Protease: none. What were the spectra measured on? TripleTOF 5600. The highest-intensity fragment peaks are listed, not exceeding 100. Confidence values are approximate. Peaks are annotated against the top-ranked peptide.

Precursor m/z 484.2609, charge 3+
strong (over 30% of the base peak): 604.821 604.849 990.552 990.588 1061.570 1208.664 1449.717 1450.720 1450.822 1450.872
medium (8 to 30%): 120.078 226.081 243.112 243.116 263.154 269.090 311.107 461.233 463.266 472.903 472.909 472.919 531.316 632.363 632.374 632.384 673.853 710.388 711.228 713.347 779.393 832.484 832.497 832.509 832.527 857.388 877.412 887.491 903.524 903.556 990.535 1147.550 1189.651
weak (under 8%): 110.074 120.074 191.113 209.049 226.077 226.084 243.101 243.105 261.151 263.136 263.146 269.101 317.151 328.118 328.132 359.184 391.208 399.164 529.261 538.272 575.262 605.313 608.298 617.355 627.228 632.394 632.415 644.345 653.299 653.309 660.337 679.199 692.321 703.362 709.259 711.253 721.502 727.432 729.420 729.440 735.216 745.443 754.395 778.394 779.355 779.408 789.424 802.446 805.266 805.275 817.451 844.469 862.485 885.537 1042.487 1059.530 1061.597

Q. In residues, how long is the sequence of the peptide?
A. Peptide length = 13 residues.

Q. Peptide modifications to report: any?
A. No reportable modification.

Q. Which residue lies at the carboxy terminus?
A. K, that is, lysine.

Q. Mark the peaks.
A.
y5	632.37
y6 +L	745.44
y7 +S	832.48
y8 +A	903.52
y9 +S	990.55
y10 +A	1061.60
y10^2	531.32
y11 +F	1208.66
y11^2	604.85
b2 +NQ	243.11
y6-18	727.43
y8-18	885.54
y12-17^2	660.34
b2-17	226.08
b12-17^2	644.35
ASAS internal	317.15
immonium F	120.08

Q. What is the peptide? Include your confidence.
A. NQFASASLDRTIK, 0.99

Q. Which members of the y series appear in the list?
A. y5, y6, y7, y8, y9, y10 and y11.

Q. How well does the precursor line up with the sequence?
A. Expected m/z 484.2598; deviation +2.3 ppm.

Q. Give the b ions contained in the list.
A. b2.